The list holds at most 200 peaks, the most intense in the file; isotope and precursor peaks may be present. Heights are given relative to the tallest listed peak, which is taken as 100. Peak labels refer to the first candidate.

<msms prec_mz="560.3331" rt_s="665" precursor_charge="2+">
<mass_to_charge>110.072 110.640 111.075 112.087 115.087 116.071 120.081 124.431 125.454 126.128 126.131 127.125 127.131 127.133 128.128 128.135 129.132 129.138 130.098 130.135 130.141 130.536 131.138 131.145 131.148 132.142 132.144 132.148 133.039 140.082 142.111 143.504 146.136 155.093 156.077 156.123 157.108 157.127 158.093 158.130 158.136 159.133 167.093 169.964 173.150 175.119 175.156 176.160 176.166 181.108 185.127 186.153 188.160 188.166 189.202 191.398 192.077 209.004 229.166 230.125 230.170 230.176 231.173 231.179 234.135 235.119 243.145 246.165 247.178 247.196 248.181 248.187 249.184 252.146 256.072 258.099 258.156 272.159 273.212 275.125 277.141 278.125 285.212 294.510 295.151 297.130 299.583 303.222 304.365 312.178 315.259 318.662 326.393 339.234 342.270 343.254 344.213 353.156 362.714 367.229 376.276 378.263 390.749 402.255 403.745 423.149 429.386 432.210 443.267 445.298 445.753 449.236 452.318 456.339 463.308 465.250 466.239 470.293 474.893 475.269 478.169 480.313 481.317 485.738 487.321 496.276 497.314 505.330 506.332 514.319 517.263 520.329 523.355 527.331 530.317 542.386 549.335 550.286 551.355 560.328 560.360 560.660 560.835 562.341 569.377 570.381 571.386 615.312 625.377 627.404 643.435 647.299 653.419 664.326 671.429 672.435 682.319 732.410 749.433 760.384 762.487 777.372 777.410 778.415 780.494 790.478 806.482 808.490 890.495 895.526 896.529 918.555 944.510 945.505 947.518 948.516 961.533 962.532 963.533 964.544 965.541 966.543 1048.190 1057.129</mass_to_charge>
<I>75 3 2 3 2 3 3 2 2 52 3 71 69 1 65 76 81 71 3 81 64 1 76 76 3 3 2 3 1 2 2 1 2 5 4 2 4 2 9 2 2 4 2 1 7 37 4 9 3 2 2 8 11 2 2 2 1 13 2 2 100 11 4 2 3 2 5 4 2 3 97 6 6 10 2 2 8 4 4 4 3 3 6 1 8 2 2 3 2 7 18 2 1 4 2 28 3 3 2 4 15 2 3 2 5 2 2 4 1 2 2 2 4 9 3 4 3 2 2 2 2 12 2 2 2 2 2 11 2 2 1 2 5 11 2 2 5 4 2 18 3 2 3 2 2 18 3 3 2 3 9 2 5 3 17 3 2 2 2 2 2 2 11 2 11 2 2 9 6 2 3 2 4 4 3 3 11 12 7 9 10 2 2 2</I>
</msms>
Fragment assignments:
  110.07 immonium H
  111.08 immonium H iso1
  112.09 immonium R-NH3
  126.13 reporter ion
  126.13 reporter ion
  127.13 reporter ion
  127.13 reporter ion
  127.13 reporter ion
  128.13 reporter ion
  128.14 reporter ion
  129.13 reporter ion
  129.14 reporter ion
  130.14 reporter ion
  130.14 reporter ion
  131.14 reporter ion
  131.15 reporter ion
  131.15 reporter ion
  132.14 reporter ion iso1
  157.11 y1-H2O
  158.09 y1-NH3
  175.12 y1
  230.17 tag ion
  231.17 tag ion iso1
  295.15 y2-NH3
  312.18 y2
  315.26 a1
  343.25 b1
  353.16 int. NTH
  432.21 y3-NH3
  449.24 y3
  456.34 b2
  466.24 int. LNTH
  542.39 a3
  550.29 y4
  570.38 b3
  571.39 b3 iso1
  643.44 a4
  647.30 y5-NH3
  653.42 b4-H2O
  664.33 y5
  671.43 b4
  672.44 b4 iso1
  760.38 y6-NH3
  777.41 y6
  778.42 y6 iso1
  780.49 a5
  790.48 b5-H2O
  808.49 b5
Top candidate: (+229.16)-LLNTHHR (confidence 99%)
Modified residues: a TMT 6/10/11-plex tag on the N-terminus
Theoretical neutral mass: 1118.6512 Da
Mass error: +0.4 ppm
Explained intensity: 67%
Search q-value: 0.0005
Neutral mass: 1118.652 Da

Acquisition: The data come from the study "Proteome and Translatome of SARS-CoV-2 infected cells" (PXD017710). The sample was obtained from Homo sapiens. The digesting enzyme was trypsin. The peptide ions were fragmented by HCD; the mass spectrometer was Q Exactive HF.